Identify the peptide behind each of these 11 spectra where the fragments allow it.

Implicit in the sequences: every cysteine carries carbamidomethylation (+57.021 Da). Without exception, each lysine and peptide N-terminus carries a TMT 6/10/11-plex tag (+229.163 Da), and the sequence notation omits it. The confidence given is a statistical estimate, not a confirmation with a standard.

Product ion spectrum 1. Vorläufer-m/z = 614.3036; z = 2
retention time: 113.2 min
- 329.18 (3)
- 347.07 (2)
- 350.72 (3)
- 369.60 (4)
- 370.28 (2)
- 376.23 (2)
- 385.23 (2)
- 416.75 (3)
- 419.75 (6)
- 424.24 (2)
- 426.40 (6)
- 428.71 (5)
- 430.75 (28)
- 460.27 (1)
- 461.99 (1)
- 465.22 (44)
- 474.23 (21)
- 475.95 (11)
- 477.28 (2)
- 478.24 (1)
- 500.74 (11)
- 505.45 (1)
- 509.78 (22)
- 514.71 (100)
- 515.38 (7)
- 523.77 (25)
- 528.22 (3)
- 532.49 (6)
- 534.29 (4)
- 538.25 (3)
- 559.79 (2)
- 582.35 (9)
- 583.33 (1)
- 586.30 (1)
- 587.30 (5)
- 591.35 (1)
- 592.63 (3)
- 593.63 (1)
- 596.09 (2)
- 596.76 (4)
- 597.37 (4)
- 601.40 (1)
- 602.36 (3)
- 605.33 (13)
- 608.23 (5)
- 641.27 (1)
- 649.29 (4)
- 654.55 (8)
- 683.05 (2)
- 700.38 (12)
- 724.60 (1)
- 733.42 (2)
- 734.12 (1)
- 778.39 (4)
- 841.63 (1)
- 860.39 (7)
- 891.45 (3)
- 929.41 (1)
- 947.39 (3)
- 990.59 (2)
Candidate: GHYLCSVY (very strong, 98%)
Mass error: -2.5 ppm
Precursor neutral mass: 1226.593 Da
Specificity: one end was not made by the enzyme
Matched peaks: {"514.71": "b7-H2O++", "465.22": "b6-H2O++", "430.75": "b5++", "523.77": "b7++", "474.23": "b6++", "605.33": "precursor-H2O++", "700.38": "b4", "860.39": "b5", "587.30": "b3", "528.22": "y4", "947.39": "b6", "424.24": "b2"}

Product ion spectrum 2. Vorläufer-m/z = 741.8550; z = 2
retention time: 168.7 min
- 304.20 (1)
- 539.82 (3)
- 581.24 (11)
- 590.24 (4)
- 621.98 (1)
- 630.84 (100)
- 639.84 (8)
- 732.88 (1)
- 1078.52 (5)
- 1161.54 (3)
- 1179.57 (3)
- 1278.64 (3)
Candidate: NQYDNDVTVW (strong, 90%)
Mass error: -2.4 ppm
Precursor neutral mass: 1481.695 Da
Specificity: one end was not made by the enzyme
Matched peaks: {"639.84": "b9++", "1078.52": "b7", "1161.54": "b8-H2O", "1179.57": "b8", "1278.64": "b9", "304.20": "y2"}

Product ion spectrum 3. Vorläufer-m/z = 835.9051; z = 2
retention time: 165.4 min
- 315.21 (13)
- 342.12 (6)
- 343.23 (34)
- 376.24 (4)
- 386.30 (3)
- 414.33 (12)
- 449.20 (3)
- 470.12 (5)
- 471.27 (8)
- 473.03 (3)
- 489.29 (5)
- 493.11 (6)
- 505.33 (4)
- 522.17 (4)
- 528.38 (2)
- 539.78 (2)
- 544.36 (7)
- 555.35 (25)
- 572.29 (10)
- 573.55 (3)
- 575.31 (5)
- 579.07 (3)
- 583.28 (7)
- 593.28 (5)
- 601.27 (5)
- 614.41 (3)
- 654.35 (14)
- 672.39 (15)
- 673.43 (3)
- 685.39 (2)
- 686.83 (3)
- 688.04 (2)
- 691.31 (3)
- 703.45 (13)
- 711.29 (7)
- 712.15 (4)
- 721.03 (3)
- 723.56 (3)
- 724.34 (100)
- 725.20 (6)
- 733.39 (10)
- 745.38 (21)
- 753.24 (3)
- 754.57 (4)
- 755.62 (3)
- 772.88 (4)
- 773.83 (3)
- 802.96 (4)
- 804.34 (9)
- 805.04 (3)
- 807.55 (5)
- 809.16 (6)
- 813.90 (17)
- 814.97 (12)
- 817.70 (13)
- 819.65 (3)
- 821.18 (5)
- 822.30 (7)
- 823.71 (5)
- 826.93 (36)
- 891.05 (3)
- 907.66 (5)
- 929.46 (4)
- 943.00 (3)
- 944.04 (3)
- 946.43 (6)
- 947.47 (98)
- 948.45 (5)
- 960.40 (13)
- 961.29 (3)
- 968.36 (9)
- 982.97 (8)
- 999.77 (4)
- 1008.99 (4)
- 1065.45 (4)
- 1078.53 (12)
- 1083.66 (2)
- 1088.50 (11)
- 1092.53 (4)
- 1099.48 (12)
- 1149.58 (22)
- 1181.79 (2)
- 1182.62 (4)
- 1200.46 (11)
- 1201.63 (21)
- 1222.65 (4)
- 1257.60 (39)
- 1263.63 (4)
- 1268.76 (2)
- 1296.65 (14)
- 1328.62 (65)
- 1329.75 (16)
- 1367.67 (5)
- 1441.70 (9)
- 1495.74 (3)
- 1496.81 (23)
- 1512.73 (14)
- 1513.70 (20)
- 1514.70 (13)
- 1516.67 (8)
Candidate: IAGTMEDMAFAER (very strong, 99%)
Mass error: -3.0 ppm
Precursor neutral mass: 1669.796 Da
Specificity: one end was not made by the enzyme
Matched peaks: {"724.34": "y6", "947.47": "b7", "1328.62": "y12", "1257.60": "y11", "826.93": "precursor-H2O++", "343.23": "b1", "555.35": "b4-NH3", "1496.81": "b12", "1149.58": "b9", "1329.75": "y12 isotope", "1296.65": "b10", "703.45": "b5", "315.21": "a1", "414.33": "b2", "1078.53": "b8", "1099.48": "y9", "1200.46": "y10", "572.29": "b4", "968.36": "y8", "471.27": "b3", "544.36": "a4", "725.20": "y6 isotope", "593.28": "y5", "1367.67": "b11", "948.45": "b7 isotope", "575.31": "y5-H2O", "505.33": "y4-NH3", "929.46": "b7-H2O", "522.17": "y4", "1182.62": "y10-H2O", "386.30": "a2", "685.39": "b5-H2O"}

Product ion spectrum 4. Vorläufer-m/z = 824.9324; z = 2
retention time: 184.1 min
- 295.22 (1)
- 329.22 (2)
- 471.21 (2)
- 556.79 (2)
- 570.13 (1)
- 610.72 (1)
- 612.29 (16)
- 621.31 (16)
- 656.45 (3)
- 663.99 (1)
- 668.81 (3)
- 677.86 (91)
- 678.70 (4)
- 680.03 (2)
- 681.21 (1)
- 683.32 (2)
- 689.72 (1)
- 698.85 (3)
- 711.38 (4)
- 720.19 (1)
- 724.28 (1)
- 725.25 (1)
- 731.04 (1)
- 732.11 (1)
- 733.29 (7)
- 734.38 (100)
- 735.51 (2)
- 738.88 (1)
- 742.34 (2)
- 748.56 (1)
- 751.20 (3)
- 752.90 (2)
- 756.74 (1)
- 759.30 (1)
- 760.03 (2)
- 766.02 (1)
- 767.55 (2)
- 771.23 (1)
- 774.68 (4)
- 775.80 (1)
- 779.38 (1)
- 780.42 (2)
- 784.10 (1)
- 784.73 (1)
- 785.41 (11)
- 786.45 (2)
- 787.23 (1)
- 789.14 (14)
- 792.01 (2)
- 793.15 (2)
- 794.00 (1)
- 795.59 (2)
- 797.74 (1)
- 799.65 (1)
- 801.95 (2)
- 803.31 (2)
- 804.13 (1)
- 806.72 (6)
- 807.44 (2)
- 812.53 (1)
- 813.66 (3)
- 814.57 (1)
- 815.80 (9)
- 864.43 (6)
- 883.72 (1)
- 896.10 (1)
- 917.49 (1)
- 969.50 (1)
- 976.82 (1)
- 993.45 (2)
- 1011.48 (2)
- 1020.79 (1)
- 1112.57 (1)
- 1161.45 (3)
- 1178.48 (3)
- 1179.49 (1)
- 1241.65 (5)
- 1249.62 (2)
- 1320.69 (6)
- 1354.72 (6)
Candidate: VAAGQEPETELLY (strong, 90%)
Mass error: -3.4 ppm
Precursor neutral mass: 1647.850 Da
Specificity: one end was not made by the enzyme
Matched peaks: {"621.31": "y5-NH3", "785.41": "b6", "815.80": "precursor-H2O++", "1354.72": "b11", "1320.69": "y12", "1241.65": "b10", "1178.48": "y10", "656.45": "b5", "1161.45": "y10-NH3", "329.22": "b1", "1011.48": "b8", "786.45": "b6 isotope", "471.21": "b3", "1249.62": "y11", "1179.49": "y10 isotope"}

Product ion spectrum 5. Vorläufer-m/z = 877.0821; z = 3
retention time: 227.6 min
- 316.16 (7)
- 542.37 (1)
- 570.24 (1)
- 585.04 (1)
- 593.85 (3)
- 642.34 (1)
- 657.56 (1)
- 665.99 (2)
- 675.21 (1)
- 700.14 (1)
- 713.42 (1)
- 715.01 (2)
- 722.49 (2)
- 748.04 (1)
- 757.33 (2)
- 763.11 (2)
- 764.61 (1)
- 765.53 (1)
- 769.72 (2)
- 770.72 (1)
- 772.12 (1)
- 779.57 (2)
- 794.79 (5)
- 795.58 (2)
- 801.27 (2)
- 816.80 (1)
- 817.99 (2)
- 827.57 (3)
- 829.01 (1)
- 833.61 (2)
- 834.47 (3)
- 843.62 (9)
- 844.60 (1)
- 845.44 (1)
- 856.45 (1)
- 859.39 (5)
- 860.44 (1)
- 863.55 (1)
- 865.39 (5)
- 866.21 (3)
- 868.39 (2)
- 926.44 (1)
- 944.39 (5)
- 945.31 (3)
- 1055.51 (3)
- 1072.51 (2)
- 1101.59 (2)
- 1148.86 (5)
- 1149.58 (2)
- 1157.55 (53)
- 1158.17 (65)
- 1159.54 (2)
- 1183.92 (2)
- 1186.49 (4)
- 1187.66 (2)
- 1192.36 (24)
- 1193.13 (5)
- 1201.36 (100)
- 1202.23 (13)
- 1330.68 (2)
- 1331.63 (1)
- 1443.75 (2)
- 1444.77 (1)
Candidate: LWLDNTENDLNQGDDHGFSPL (very strong, 99%)
Mass error: -1.9 ppm
Precursor neutral mass: 2628.224 Da
Specificity: one end was not made by the enzyme
Matched peaks: {"1201.36": "b19++", "1157.55": "b18++", "1192.36": "b19-H2O++", "843.62": "b12++", "316.16": "y3", "944.39": "y9", "1186.49": "y11", "834.47": "b12-H2O++", "945.31": "y9 isotope", "593.85": "y11++", "757.33": "b4", "722.49": "b10++", "1187.66": "y11 isotope"}

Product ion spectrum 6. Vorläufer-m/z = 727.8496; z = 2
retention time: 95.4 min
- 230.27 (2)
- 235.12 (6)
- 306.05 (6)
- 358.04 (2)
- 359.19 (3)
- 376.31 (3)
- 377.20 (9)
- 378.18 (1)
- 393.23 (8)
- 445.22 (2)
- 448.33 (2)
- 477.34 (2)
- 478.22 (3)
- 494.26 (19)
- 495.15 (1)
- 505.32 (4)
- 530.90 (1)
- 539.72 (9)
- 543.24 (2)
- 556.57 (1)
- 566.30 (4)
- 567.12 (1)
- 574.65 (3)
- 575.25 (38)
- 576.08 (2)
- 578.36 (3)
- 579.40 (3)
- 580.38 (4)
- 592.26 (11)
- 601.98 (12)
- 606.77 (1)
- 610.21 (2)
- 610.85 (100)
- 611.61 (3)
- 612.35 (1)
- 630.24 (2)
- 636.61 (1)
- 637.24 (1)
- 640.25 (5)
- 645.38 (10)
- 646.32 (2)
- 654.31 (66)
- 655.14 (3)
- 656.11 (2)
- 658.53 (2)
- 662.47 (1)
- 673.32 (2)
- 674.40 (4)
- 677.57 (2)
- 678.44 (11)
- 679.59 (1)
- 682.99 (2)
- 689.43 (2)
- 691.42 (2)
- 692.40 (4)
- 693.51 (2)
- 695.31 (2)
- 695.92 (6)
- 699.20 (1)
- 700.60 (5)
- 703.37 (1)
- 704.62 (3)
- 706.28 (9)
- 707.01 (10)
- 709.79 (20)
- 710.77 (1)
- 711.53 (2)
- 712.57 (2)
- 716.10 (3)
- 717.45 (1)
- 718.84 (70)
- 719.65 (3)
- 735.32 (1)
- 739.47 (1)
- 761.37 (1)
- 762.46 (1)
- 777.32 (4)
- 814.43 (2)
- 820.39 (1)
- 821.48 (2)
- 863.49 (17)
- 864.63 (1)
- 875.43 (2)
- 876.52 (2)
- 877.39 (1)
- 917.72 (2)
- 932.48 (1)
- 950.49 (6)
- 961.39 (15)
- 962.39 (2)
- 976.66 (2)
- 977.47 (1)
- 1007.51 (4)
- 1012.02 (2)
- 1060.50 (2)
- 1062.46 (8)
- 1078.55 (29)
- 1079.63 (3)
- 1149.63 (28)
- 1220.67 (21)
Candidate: YTPSGQSGAAASE (very strong, 99%)
Mass error: -2.8 ppm
Precursor neutral mass: 1453.685 Da
Specificity: one end was not made by the enzyme
Matched peaks: {"718.84": "precursor-H2O++", "1078.55": "b9", "1149.63": "b10", "1220.67": "b11", "494.26": "b2", "863.49": "b6", "961.39": "y11", "592.26": "y7", "678.44": "b4", "377.20": "y4", "1062.46": "y12", "393.23": "b1", "235.12": "y2", "950.49": "b7", "306.05": "y3", "505.32": "y6", "1007.51": "b8", "777.32": "y9", "359.19": "y4-H2O", "1079.63": "b9 isotope", "448.33": "y5", "962.39": "y11 isotope", "864.63": "b6 isotope", "679.59": "b4 isotope", "495.15": "b2 isotope", "378.18": "y4 isotope"}

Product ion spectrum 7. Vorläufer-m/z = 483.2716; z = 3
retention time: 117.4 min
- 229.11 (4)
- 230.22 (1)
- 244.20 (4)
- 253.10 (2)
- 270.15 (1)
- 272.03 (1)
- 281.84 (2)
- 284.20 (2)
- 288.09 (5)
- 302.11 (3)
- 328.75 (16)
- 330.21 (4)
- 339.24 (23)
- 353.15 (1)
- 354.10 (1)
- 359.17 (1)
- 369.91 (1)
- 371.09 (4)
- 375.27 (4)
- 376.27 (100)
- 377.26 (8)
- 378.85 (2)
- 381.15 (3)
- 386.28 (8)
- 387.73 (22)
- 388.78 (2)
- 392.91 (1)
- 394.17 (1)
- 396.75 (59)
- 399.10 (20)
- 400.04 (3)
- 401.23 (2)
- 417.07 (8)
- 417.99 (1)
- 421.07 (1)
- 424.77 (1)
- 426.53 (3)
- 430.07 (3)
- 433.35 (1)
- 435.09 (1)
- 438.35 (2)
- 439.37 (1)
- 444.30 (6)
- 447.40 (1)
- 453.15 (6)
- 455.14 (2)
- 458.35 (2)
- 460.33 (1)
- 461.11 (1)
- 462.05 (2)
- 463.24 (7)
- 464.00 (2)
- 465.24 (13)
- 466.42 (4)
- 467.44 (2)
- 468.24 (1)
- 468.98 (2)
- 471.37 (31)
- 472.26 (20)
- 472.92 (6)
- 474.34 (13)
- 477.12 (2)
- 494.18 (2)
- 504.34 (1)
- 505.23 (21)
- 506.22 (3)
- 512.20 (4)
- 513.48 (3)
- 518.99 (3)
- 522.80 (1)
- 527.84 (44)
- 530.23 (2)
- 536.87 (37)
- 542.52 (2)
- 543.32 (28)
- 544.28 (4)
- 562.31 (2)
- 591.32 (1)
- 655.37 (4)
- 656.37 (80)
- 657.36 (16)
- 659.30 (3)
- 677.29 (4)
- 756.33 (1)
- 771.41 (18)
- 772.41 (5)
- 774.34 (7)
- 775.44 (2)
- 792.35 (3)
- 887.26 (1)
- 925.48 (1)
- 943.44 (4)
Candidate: EALIDN[Deamidated]GEK (very strong, 99%)
Mass error: -2.9 ppm
Precursor neutral mass: 1446.793 Da
Matched peaks: {"376.27": "y1", "656.37": "b4", "396.75": "y5++", "527.84": "b8-H2O++", "536.87": "b8++", "543.32": "b3", "339.24": "y4++", "387.73": "y5-H2O++", "505.23": "y2", "771.41": "b5", "657.36": "b4 isotope", "328.75": "b4++", "386.28": "b5++", "377.26": "y1 isotope", "774.34": "y5-H2O", "453.15": "y6++", "772.41": "b5 isotope", "677.29": "y4", "943.44": "b7", "659.30": "y4-H2O", "506.22": "y2 isotope", "792.35": "y5", "253.10": "y2++", "775.44": "y5-H2O isotope"}

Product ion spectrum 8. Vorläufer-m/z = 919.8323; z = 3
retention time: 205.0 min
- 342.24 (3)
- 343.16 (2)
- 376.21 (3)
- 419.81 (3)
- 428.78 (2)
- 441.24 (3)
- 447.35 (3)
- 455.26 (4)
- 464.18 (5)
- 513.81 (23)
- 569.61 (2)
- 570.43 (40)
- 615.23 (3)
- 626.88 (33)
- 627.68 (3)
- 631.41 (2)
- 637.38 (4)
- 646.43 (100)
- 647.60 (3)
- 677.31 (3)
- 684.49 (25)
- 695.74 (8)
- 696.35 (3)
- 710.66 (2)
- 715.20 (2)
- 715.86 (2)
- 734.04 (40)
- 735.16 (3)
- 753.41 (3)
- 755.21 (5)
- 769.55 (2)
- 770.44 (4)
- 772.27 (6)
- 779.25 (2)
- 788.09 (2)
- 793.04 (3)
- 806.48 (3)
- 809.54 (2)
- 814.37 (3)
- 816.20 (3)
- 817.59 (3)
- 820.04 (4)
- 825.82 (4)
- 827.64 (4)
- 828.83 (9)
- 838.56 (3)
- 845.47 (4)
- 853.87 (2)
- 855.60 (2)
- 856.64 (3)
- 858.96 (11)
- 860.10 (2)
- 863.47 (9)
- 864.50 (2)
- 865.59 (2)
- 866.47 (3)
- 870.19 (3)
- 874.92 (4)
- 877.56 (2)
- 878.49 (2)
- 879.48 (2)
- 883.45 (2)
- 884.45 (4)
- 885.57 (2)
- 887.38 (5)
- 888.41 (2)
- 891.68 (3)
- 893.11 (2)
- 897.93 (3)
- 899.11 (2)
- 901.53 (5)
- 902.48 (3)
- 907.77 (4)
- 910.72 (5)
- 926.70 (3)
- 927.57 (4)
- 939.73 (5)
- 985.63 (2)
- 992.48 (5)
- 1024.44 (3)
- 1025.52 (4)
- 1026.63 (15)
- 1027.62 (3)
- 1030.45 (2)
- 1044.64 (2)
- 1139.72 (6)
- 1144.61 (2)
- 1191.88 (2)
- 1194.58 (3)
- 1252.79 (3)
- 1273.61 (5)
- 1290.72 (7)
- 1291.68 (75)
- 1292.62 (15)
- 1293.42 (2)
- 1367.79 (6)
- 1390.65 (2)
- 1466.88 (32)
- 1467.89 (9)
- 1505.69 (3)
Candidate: LVGQGATAVLLDVPN[Deamidated]SEGETEAK (strong, 95%)
Mass error: -3.6 ppm
Precursor neutral mass: 2756.475 Da
Matched peaks: {"646.43": "y10++", "1291.68": "y10", "734.04": "b13++", "570.43": "b10++", "626.88": "b11++", "1466.88": "b13", "684.49": "b5 or b12++", "513.81": "b9++", "1292.62": "y10 isotope", "1026.63": "b9", "1467.89": "b13 isotope", "863.47": "y6", "695.74": "y11++", "1367.79": "b12", "1139.72": "b10", "992.48": "y7", "1273.61": "y10-H2O", "927.57": "b8", "845.47": "y6-H2O", "856.64": "b7", "866.47": "y14++", "447.35": "y2", "1252.79": "b11", "1027.62": "b9 isotope", "838.56": "b7-H2O", "376.21": "y1", "1505.69": "y12", "1194.58": "y9", "806.48": "y5", "753.41": "y12++", "864.50": "y6 isotope", "1390.65": "y11"}

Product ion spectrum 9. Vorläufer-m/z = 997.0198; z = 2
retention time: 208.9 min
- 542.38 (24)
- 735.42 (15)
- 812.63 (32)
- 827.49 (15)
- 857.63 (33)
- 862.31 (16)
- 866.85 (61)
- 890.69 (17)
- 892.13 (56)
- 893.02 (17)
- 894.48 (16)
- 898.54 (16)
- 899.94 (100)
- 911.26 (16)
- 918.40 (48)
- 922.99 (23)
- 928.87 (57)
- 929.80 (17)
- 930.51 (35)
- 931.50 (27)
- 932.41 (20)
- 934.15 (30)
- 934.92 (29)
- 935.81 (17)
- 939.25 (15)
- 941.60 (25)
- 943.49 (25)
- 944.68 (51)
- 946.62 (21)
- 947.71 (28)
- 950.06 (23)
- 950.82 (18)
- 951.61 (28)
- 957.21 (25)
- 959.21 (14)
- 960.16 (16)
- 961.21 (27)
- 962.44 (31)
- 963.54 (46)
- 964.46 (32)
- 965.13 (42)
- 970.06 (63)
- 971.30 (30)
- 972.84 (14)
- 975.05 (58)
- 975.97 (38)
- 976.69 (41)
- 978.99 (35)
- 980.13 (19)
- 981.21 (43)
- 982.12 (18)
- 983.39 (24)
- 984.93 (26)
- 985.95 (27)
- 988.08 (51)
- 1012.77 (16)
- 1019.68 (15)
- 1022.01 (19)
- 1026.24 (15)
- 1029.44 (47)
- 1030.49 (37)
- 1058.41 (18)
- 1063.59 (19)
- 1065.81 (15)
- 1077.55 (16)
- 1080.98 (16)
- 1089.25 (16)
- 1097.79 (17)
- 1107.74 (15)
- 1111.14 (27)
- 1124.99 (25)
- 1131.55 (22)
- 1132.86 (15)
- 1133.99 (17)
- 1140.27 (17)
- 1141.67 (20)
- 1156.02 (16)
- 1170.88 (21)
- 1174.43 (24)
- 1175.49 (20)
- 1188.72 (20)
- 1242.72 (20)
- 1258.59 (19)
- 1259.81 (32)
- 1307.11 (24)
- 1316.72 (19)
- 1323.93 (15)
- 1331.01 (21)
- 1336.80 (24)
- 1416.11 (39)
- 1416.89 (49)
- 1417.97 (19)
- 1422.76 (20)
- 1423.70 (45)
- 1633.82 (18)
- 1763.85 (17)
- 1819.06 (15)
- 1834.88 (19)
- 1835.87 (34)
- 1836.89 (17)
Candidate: PGWSCLVTGAGGFLGQR with an M+1 precursor (weak, 60%) / anything else (weak, 40%)
Precursor neutral mass: 1992.025 Da (M+1 peak)
Matched peaks: {"1029.44": "b7", "963.54": "y10", "1030.49": "b7 isotope", "930.51": "b6", "964.46": "y10 isotope", "542.38": "a3", "1422.76": "y14", "1258.59": "b10", "862.31": "y9"}

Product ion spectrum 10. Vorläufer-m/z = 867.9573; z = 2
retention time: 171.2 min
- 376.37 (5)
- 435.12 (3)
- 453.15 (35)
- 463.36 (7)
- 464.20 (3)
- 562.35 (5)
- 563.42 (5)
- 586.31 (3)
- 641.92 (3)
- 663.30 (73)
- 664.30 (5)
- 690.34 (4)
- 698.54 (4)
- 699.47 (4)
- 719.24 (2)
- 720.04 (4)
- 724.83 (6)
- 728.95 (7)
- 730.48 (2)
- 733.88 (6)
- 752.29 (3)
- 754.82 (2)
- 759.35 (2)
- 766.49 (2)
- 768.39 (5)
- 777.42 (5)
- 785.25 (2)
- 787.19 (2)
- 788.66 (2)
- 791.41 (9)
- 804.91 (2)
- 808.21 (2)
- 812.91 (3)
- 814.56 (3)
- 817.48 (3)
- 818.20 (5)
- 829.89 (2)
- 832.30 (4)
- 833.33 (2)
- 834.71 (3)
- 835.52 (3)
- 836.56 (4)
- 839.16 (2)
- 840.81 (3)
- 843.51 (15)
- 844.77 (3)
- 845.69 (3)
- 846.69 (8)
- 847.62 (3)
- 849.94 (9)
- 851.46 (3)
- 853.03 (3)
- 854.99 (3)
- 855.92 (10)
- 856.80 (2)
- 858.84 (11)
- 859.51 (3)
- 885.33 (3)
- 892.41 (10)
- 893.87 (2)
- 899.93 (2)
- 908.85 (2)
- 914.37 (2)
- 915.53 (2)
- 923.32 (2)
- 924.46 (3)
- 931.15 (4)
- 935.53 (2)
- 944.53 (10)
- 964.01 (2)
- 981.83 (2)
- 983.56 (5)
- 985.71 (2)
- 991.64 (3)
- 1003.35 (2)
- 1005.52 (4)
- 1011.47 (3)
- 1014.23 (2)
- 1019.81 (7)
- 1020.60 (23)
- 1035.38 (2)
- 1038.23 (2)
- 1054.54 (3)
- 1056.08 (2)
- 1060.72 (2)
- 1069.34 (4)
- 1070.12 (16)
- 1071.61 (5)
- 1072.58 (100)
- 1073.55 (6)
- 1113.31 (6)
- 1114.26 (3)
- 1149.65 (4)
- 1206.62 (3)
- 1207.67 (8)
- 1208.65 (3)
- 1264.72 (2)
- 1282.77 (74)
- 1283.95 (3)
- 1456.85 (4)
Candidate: GEAVGSITQPLPSSY (strong, 90%)
Mass error: -2.2 ppm
Precursor neutral mass: 1733.900 Da
Specificity: one end was not made by the enzyme
Matched peaks: {"1072.58": "b9", "1282.77": "b11", "663.30": "y6", "453.15": "y4", "843.51": "b7", "858.84": "precursor-H2O++", "944.53": "b8", "892.41": "y8", "791.41": "y7", "1073.55": "b9 isotope", "664.30": "y6 isotope", "1149.65": "y11", "1005.52": "y9", "1283.95": "b11 isotope", "586.31": "b4", "1054.54": "b9-H2O", "1264.72": "b11-H2O", "730.48": "b6"}

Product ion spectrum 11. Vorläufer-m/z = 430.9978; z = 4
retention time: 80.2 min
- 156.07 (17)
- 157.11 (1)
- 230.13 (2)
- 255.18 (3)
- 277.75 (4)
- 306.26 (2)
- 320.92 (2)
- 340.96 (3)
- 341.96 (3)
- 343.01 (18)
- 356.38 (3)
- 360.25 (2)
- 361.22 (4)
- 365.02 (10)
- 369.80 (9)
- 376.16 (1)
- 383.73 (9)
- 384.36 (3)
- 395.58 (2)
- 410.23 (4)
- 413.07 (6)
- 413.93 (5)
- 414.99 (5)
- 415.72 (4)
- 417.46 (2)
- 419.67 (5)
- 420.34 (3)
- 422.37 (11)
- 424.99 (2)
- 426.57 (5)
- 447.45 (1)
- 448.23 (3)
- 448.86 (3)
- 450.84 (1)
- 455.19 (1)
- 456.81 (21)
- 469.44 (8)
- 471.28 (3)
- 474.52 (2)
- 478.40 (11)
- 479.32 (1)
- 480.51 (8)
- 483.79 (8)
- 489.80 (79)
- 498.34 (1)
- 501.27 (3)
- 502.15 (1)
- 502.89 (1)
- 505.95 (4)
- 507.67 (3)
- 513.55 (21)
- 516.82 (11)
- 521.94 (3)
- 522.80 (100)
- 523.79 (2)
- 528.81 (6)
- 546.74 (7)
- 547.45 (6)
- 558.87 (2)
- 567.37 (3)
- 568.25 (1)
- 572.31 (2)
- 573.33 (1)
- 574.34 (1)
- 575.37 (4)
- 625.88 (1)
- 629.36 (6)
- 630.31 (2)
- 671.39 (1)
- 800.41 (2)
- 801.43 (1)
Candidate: LQTGHEDKVVH (very strong, 99%)
Mass error: -3.1 ppm
Precursor neutral mass: 1719.962 Da
Specificity: one end was not made by the enzyme
Matched peaks: {"522.80": "b10+++", "489.80": "b9+++", "456.81": "b8+++", "343.01": "b1", "156.07": "y1", "478.40": "y6++", "365.02": "y7+++", "383.73": "b5++", "546.74": "y7++", "629.36": "b4", "505.95": "b7++", "575.37": "y8++", "471.28": "b2", "448.23": "b6++", "255.18": "y2", "630.31": "b4 isotope"}

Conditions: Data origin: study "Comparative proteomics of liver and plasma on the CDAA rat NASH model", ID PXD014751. In terms of species, the sample is from Rattus norvegicus. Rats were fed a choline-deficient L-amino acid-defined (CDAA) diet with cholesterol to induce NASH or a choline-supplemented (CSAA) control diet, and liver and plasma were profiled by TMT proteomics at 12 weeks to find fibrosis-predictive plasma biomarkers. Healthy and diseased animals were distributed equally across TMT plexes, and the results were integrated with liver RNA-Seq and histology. Experimental condition: strain: Han Wistar (RjHan:WI); time: 12 weeks on diet; diet: CDAA and CSAA animals mixed in one TMT plex. Digestion enzyme: trypsin. MS/MS on Orbitrap Fusion Lumos, fragmentation by CID. Low-resolution MS/MS; allow 0.5 m/z on fragment masses.